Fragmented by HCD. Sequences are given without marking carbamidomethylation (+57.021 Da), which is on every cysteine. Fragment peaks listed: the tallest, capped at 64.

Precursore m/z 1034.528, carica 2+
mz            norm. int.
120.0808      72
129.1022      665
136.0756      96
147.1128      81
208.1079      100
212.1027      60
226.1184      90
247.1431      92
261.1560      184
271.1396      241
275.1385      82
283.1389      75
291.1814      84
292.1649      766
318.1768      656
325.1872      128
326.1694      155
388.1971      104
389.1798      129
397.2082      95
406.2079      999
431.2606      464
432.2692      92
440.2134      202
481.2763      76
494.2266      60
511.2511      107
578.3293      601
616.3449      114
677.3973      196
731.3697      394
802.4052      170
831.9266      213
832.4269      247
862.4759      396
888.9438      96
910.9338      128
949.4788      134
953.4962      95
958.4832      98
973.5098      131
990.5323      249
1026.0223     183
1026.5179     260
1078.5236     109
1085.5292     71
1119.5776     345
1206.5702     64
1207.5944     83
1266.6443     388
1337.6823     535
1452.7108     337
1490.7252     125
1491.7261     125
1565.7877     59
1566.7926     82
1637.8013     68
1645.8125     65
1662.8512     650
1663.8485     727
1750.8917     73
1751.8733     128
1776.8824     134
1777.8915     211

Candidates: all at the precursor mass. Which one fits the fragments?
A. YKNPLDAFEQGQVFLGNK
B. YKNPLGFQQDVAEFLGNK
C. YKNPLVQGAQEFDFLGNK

Option A, YKNPLDAFEQGQVFLGNK.

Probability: 99%
Fragment matches: y1 = 147.1128 | y2 = 261.1560 | y3 = 318.1768 | y4 = 431.2606 | y5 = 578.3293 | y6 = 677.3973 | y8 = 862.4759 | y9 = 990.5323 | y10 = 1119.5776 | y11 = 1266.6443 | y12 = 1337.6823 | y13 = 1452.7108 | y14 = 1565.7877 | y15 = 1662.8512 | y15 2+ = 831.9266 | y16 = 1776.8824 | y16 2+ = 888.9438 | b2 = 292.1649 | b3 = 406.2079 | b5 = 616.3449 | b6 = 731.3697 | b7 = 802.4052 | b8 = 949.4788 | b9 = 1078.5236 | b10 = 1206.5702 | b13 = 1490.7252 | b14 = 1637.8013 | b15 = 1750.8917 | y1-H2O = 129.1022 | y9-NH3 = 973.5098 | y15-NH3 = 1645.8125 | b2-NH3 = 275.1385 | b3-H2O = 388.1971 | b3-NH3 = 389.1798 | parent-NH3 2+ = 1026.0223 | NP internal = 212.1027 | VF internal = 247.1431 | NPL internal = 325.1872 | PLD internal = 326.1694 | PLDA internal = 397.2082 | NPLD internal = 440.2134 | imm. F = 120.0808 | imm. Y = 136.0756 | y15 2+ M+1 = 832.4269 | parent-NH3 2+ M+1 = 1026.5179 | b13 M+1 = 1491.7261 | y14 M+1 = 1566.7926 | y15 M+1 = 1663.8485 | y16 M+1 = 1777.8915